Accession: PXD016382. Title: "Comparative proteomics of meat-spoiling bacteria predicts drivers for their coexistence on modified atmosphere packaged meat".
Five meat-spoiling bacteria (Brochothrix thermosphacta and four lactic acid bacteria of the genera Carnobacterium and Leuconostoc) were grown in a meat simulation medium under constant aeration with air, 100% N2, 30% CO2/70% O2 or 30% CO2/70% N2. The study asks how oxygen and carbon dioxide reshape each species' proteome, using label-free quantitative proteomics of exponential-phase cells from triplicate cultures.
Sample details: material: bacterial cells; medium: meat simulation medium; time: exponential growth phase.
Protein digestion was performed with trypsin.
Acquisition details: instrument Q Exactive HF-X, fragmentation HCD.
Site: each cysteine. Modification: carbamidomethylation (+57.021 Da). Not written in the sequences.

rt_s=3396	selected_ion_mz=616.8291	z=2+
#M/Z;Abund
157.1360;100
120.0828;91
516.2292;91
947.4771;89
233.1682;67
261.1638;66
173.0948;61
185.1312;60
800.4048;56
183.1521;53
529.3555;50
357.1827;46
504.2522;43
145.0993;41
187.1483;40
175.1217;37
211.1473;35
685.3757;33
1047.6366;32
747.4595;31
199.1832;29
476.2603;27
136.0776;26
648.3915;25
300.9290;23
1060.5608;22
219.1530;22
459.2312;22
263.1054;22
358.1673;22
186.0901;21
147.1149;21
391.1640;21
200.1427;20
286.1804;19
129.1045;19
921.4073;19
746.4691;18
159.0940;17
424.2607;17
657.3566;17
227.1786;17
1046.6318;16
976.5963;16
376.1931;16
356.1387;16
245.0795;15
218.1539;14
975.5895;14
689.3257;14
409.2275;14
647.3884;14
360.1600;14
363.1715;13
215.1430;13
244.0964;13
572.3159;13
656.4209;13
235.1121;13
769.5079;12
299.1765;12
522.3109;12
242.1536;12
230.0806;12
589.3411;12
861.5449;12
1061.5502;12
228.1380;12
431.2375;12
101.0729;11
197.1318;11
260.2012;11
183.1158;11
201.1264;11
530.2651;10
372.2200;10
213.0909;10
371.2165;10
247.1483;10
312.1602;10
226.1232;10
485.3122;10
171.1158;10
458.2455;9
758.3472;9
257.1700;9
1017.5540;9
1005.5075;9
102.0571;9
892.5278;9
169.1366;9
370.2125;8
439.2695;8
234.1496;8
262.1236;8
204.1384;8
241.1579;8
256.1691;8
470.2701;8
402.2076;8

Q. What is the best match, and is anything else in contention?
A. TAIFN[Deamidated]YLYAR 99%

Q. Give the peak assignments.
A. {"immonium F": 120.0828, "y7": 947.4771, "b2": 173.0948, "y6": 800.4048, "a2": 145.0993, "y1": 175.1217, "y5": 685.3757, "immonium Y": 136.0776, "y8": 1060.5608, "b3": 286.1804, "int(IFN[Deamidated])": 376.1931, "y3": 409.2275, "y4": 522.3109, "b5-H2O": 530.2651}

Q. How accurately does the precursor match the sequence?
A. Using the theoretical m/z of 616.8191, one obtains an error of +16.1 ppm.

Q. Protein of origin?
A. Glutamate--tRNA ligase (gltX, A0A1D2LJ95, Brochothrix thermosphacta), residues 24 to 33.

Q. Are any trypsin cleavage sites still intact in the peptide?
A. Zero.